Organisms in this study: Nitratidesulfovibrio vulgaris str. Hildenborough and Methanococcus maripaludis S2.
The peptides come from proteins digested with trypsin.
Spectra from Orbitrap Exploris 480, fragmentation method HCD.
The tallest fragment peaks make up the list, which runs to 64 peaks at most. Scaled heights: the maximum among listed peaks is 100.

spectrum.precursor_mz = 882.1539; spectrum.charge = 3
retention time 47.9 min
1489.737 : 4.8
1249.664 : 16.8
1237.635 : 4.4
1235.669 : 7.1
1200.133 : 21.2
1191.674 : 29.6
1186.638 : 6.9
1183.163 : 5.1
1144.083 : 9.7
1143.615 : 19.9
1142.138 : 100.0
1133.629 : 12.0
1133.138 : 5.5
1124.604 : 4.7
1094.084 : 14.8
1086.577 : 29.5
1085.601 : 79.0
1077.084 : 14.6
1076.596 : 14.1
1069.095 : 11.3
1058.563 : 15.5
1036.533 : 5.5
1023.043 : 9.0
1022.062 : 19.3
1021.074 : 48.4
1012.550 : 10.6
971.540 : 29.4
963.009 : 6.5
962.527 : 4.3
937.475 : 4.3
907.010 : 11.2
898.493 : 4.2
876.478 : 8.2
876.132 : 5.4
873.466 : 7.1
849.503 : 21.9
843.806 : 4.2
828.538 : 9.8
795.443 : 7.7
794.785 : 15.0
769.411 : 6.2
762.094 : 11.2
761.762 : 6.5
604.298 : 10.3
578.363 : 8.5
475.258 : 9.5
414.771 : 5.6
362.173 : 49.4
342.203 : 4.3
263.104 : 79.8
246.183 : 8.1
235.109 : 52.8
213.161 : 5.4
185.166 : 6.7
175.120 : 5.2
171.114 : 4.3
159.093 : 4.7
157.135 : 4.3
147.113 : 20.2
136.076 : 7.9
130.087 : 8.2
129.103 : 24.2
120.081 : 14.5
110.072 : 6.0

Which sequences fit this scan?
DFVLEVEDLSARDLVDRELALVK - near certain, 99%

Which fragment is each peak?
120.081 immonium F, 129.103 y1-H2O, 130.087 y1-NH3, 147.113 y1, 185.166 VL-CO internal, 213.161 VL internal, 235.109 a2, 246.183 y2, 263.104 b2, 342.203 VLE internal, 362.173 b3, 414.771 y7++, 475.258 b4, 578.363 y10++, 604.298 b5, 761.762 y20+++, 762.094 y20+++ 13C, 794.785 y21+++, 828.538 y7, 843.806 y22+++, 849.503 y15++, 876.478 prec-NH3+++, 907.010 y16++, 962.527 y17-H2O++, 971.540 y17++, 1021.074 y18++, 1076.596 y19-H2O++, 1077.084 y19-NH3++, 1085.601 y19++, 1133.138 y20-H2O++, 1133.629 y20-NH3++, 1142.138 y20++, 1183.163 y21-NH3++, 1191.674 y21++, 1200.133 b21++, 1249.664 b22++, 1489.737 b13